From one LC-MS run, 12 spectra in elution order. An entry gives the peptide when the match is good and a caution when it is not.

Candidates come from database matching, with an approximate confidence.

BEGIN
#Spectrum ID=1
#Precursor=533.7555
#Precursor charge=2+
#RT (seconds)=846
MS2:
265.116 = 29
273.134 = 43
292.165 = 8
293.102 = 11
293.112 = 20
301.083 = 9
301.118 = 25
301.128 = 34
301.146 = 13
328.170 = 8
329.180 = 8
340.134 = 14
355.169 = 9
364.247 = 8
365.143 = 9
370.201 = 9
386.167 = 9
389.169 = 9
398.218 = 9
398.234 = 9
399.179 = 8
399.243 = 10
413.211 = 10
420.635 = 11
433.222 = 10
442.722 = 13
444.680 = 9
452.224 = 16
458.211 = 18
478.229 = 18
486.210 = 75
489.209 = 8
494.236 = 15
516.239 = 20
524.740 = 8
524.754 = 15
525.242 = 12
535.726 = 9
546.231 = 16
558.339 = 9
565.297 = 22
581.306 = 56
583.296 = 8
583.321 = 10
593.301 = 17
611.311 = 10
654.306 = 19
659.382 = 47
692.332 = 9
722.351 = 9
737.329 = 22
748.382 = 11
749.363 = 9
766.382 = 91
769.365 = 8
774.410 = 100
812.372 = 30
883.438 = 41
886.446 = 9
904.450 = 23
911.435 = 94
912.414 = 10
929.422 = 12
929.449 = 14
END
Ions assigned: 413.211 y4 | 581.306 y6 +PA | 766.382 y8 +GQ | 929.449 y9 +Y | 301.128 b2 +HY | 486.210 b4 +GQ | 654.306 b6 +PA | 812.372 b8 +TG | 911.435 b9 +V | 692.332 y7-NH3 | 748.382 y8-H2O | 749.363 y8-NH3 | 912.414 y9-NH3 | 340.134 b3-H2O | 737.329 b7-H2O | 273.134 a2 | 458.211 a4 | 883.438 a9 | 524.754 parent-H2O++ | 525.242 parent-NH3++ | 329.180 internal ATGV
Top hit: HYGQPATGVH [confident]
Molecular formula: C47H67N15O14
Species: Caulobacter vibrioides
Measured neutral mass: 1065.496 Da

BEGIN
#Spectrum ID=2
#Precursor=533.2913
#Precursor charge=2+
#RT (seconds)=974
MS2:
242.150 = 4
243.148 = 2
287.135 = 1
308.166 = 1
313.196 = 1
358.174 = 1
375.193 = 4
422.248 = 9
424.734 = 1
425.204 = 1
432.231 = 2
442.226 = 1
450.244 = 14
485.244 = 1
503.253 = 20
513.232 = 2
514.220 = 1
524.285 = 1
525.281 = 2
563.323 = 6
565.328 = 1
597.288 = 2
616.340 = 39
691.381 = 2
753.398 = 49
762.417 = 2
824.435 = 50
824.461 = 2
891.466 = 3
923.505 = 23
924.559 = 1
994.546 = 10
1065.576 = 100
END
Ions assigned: 375.193 y3 +AER | 503.253 y4 +Q | 616.340 y5 +I | 753.398 y6 +H | 824.435 y7 +A | 923.505 y8 +V | 994.546 y9 +A | 242.150 b3 +AAV | 450.244 b5 +AH | 563.323 b6 +I | 691.381 b7 +Q | 762.417 b8 +A | 891.466 b9 +E | 287.135 y2-NH3 | 358.174 y3-NH3 | 485.244 y4-H2O | 432.231 b5-H2O | 422.248 a5 | 524.285 parent-H2O++ | 1065.576 parent | 442.226 internal IQAE
Top hit: AAVAHIQAER [confident]
Molecular formula: C45H76N16O14
Species: Caulobacter vibrioides
Measured neutral mass: 1064.568 Da

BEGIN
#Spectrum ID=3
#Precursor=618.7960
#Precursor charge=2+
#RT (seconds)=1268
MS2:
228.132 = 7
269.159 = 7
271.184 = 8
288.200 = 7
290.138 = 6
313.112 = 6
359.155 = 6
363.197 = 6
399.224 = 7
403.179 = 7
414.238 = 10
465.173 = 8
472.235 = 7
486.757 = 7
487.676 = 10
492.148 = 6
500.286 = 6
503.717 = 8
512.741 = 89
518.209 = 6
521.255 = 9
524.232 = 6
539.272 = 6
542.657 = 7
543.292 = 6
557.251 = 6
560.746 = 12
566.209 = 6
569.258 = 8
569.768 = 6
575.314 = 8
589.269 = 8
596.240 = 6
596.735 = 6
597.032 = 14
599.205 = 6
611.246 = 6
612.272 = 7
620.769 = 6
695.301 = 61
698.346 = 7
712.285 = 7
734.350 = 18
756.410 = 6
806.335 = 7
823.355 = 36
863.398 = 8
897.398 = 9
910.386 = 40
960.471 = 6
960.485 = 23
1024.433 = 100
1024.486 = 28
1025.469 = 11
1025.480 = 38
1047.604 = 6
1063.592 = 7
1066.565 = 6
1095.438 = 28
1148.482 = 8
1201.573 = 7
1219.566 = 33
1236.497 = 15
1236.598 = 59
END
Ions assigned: 695.301 y5 | 823.355 y6 +Q | 910.386 y7 +S | 1024.433 y8 +N | 569.258 y9++ +I | 414.238 b4 | 806.335 y6-NH3 | 403.179 y6-H2O++ | 503.717 y8-H2O++ | 560.746 y9-NH3++
Top hit: VINSQFEEDR [confident]
Molecular formula: C52H81N15O20
Species: Caulobacter vibrioides
Measured neutral mass: 1235.577 Da

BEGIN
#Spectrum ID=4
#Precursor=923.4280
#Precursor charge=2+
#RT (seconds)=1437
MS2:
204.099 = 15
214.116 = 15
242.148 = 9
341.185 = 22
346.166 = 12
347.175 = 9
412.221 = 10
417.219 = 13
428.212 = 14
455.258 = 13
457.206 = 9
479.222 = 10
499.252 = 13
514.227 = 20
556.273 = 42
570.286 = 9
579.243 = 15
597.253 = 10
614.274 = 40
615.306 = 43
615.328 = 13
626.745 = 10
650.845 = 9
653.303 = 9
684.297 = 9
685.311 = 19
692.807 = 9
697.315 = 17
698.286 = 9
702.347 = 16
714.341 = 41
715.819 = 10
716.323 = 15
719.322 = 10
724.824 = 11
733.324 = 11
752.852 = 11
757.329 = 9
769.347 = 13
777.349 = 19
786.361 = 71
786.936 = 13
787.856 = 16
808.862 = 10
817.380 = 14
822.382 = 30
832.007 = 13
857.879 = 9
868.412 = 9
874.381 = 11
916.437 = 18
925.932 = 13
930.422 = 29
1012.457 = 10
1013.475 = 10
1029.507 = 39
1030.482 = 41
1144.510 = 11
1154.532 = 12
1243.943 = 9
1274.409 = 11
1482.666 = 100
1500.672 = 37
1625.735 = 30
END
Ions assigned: 204.099 y3 +AGG | 346.166 y5 +AA | 615.306 y8 +PTA | 702.347 y9 +S | 817.380 y10 +D | 916.437 y11 +V | 428.212 b4 | 556.273 b5 +Q | 714.341 b7 +GT | 930.422 b9 +TD | 1144.510 b11 +VD | 1500.672 b15 | 697.315 b7-NH3 | 1012.457 b10-NH3 | 1482.666 b15-H2O | 1625.735 b17-NH3 | 341.185 internal PTAA | 412.221 internal PTAAA | 457.206 internal DVNQ
Top hit: VDVNQGTTDVDSPTAAAAGG [probable]
Molecular formula: C74H120N22O33
Species: Caulobacter vibrioides
Measured neutral mass: 1844.841 Da

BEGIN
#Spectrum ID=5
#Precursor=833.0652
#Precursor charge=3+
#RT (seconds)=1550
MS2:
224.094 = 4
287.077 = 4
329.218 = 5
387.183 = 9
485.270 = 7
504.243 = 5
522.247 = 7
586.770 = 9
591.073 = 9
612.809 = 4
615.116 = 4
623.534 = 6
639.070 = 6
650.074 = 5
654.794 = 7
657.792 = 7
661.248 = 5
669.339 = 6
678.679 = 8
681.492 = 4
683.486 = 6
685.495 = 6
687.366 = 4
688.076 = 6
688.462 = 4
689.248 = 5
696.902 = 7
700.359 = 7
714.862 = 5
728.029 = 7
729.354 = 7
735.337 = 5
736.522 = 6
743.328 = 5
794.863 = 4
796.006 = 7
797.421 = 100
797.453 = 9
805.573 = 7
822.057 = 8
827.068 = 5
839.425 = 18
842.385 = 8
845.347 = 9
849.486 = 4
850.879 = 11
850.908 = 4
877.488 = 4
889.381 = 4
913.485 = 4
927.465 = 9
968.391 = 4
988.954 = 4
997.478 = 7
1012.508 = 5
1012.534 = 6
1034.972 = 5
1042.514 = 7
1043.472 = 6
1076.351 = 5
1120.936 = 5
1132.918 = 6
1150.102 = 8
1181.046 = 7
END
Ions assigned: 504.243 y5 | 700.359 y7 +PV | 797.421 y8 +P | 586.770 y11++ +MDE | 743.328 y14++ +PDT | 387.183 b4 | 1012.534 b10 | 612.809 b12++ +PD | 850.879 b16++ | 997.478 b19++ +PPV | 842.385 b16-NH3++ | 988.954 b19-NH3++ | 827.068 parent-H2O+++
Top hit: LSGEPAKVETPDTMDEPPVGQSGR [possible]
Measured neutral mass: 2496.174 Da

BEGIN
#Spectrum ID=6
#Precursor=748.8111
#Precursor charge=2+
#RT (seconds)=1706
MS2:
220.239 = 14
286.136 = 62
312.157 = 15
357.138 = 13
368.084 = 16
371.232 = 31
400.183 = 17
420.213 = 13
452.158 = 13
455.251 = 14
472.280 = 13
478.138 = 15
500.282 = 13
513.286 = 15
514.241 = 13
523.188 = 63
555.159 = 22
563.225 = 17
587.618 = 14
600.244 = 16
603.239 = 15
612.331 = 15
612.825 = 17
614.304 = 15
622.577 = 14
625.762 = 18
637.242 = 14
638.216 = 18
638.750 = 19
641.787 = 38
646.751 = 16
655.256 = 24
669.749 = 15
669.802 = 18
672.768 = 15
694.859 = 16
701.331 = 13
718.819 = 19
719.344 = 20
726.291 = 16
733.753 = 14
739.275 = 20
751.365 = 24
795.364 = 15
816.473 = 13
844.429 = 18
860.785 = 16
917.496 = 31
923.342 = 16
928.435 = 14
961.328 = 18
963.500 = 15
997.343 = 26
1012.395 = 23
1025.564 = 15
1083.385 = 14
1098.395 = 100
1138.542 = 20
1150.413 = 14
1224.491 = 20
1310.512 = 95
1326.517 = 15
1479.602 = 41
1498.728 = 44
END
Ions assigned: 638.216 y6 | 739.275 y7 +T | 997.343 y9 +EE | 1098.395 y10 +T | 1326.517 y12 +DI | 286.136 b3 +GID | 1012.395 b9 | 1310.512 b12 +PNS
Top hit: GIDITEETDPNSPA plus a potassium ion in place of a proton (+37.956 Da), site not determined [probable]
Species: Caulobacter vibrioides
Measured neutral mass: 1495.608 Da

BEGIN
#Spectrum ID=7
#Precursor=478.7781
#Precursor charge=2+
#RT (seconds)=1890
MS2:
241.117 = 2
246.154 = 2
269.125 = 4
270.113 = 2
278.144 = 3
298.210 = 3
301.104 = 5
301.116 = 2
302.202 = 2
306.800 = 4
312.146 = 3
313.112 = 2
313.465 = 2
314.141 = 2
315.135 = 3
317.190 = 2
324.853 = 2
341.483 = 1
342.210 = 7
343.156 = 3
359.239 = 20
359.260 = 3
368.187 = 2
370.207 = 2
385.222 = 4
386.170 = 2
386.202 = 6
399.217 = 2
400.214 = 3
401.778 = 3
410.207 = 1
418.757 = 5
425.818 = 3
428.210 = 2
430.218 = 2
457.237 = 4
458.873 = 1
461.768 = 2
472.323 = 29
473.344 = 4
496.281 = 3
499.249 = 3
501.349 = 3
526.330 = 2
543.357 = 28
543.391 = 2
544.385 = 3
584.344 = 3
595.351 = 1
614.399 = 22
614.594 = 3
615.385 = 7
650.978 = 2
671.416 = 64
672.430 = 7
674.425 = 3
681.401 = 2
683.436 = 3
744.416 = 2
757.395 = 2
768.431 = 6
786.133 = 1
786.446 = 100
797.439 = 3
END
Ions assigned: 246.154 y2 +AR | 359.239 y3 +L | 472.323 y4 +L | 543.357 y5 +A | 614.399 y6 +A | 671.416 y7 +G | 786.446 y8 +D | 343.156 b4 | 342.210 y3-NH3 | 526.330 y5-NH3 | 768.431 y8-H2O | 298.210 internal ALL
Top hit: GIDGAALLAR [confident]
Molecular formula: C41H73N13O13
Species: Caulobacter vibrioides
Measured neutral mass: 955.542 Da

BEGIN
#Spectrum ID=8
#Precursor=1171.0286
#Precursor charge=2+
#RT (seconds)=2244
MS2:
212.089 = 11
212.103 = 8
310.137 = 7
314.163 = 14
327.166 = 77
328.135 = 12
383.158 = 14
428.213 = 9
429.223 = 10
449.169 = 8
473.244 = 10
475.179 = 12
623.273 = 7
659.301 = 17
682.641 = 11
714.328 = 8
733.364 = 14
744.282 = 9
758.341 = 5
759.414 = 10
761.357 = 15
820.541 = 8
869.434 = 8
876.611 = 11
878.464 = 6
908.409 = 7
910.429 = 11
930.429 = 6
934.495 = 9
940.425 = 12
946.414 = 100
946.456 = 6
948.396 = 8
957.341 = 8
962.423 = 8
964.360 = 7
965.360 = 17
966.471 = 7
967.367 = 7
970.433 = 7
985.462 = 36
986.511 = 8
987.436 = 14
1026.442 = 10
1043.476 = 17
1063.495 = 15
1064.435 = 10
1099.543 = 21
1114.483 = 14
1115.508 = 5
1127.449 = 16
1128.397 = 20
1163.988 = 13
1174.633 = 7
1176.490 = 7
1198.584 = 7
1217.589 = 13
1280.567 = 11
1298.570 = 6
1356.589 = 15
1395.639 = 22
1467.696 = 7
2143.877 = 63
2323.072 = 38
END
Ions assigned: 327.166 y3 +PNP | 428.213 y4 +T | 985.462 y10 | 1114.483 y11 +E | 1298.570 y13 +PS | 1395.639 y14 +P | 946.414 b9 | 1043.476 b10 +P | 1356.589 b13 +PSE | 212.103 y2-H2O | 310.137 y3-NH3 | 1280.567 y13-H2O | 449.169 internal DFDA | 475.179 internal PDFD
Top hit: SEALPDFDAPPSEPNTSSATPNP [probable]
Molecular formula: C100H149N25O40
Species: Caulobacter vibrioides
Measured neutral mass: 2340.043 Da

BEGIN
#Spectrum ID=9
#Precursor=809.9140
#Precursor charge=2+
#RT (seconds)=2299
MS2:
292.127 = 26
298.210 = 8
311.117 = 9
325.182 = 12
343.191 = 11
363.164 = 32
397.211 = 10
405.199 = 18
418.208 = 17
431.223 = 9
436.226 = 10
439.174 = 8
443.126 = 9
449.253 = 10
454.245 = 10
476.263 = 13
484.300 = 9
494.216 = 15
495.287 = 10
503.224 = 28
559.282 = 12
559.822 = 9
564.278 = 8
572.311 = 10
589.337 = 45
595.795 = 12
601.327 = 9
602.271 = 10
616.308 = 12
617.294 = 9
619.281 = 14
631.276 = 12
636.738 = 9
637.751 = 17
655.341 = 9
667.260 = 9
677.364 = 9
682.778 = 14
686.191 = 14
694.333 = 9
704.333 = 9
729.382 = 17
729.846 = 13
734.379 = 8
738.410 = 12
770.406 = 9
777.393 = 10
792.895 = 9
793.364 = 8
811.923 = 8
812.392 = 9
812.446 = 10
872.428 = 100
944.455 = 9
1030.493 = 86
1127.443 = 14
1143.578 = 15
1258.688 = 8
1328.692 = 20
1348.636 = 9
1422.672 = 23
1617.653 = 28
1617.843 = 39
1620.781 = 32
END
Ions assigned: 619.281 y5 | 872.428 y8 +PGV | 1030.493 y10 +SA | 1143.578 y11 +I | 292.127 b2 +YQ | 363.164 b3 +A | 589.337 b5 +LI | 655.341 y13-H2O++ | 572.311 b5-NH3 | 729.382 b7-H2O | 298.210 internal ALI
Top hit: YQALISAPGVTMDPR [probable]
Molecular formula: C71H115N19O22S
Species: Caulobacter vibrioides
Measured neutral mass: 1617.813 Da

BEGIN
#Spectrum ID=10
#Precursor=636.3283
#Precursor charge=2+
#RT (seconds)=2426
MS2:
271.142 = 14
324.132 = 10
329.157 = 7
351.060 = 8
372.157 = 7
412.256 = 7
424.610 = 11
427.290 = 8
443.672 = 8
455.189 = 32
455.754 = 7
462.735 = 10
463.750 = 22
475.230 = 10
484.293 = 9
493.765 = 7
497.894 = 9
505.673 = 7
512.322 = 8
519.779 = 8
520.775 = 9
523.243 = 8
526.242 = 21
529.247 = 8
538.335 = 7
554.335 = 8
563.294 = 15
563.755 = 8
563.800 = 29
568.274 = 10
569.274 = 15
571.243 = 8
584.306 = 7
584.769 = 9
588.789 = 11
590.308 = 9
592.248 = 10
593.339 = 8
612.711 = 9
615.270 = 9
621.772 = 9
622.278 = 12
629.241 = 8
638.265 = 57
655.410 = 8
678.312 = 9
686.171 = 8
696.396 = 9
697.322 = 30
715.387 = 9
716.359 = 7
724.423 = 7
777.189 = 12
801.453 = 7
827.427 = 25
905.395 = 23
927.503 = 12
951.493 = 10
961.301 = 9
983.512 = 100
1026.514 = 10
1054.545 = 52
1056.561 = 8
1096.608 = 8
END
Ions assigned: 372.157 b3 +NEQ | 827.427 b8 | 983.512 b10 +VG | 1054.545 b11 +A | 271.142 y4-H2O | 455.189 b4-H2O | 568.274 b5-H2O | 697.322 b7-NH3
Top hit: NEQTLGALVGAAAG [possible]
Measured neutral mass: 1270.642 Da

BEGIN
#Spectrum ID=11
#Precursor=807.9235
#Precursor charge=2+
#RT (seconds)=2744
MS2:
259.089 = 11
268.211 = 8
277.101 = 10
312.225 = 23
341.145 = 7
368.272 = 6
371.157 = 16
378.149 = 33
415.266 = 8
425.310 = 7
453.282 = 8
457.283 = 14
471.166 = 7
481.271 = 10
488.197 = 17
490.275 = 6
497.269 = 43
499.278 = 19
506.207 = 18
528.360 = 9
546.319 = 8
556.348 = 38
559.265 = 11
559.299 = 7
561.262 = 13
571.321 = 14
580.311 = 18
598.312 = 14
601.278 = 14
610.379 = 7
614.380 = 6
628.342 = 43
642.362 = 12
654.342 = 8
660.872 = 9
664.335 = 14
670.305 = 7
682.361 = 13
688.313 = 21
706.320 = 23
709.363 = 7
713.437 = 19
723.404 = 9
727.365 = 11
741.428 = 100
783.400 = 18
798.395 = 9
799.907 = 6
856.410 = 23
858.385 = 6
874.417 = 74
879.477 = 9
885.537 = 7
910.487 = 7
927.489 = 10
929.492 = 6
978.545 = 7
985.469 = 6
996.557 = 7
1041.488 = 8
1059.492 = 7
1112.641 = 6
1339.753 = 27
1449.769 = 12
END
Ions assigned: 277.101 y2 +EE | 378.149 y3 +T | 506.207 y4 +Q | 706.320 y6 +SI | 874.417 y8 +PA | 1059.492 y11 +GGA | 312.225 b3 +IVV | 556.348 b5 +ML | 741.428 b8 +GGA | 996.557 b11 +PAS | 259.089 y2-H2O | 488.197 y4-H2O | 601.278 y5-H2O | 688.313 y6-H2O | 856.410 y8-H2O | 1041.488 y11-H2O | 978.545 b11-H2O | 1449.769 b15-H2O | 713.437 a8 | 497.269 internal PASIQ | 598.312 internal PASIQT
Top hit: IVVMLGGAPASIQTEE [confident]
Molecular formula: C70H119N17O24S
Species: Caulobacter vibrioides
Measured neutral mass: 1613.832 Da

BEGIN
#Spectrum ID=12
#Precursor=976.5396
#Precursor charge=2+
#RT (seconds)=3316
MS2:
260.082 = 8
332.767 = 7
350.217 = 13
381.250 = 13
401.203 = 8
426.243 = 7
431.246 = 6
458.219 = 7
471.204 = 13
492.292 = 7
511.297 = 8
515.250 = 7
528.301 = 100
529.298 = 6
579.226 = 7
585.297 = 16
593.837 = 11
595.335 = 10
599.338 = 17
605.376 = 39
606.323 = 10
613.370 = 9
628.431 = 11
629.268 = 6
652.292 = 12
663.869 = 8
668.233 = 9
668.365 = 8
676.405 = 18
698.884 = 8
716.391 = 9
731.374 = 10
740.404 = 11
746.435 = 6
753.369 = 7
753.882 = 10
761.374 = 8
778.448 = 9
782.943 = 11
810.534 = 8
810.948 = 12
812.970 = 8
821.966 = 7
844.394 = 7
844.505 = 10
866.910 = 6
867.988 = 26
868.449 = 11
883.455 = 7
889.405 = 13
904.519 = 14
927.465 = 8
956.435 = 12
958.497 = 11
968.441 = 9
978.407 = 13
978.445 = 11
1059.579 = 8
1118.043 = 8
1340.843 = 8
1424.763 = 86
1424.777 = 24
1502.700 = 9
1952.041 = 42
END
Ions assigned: 431.246 y4 | 528.301 y5 +P | 599.338 y6 +A | 350.217 b3 +VLH | 605.376 b6 +ALA | 676.405 b7 +A | 844.505 b9 +PA | 1059.579 b12 +GGT | 1424.763 b15 +FFA | 810.948 b17++ +PV | 668.365 b14-H2O++ | 381.250 internal APVL
Top hit: VLHALAAPAGGTFFAPVLAE [probable]
Molecular formula: C93H142N22O24
Species: Caulobacter vibrioides
Measured neutral mass: 1951.065 Da

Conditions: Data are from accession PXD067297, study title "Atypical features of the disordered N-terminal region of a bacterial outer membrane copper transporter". Species of origin: Caulobacter vibrioides NA1000. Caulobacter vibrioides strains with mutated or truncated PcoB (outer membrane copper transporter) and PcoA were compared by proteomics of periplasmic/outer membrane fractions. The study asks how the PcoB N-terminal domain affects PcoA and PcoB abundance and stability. Protein cleavage by trypsin. Run on timsTOF Pro.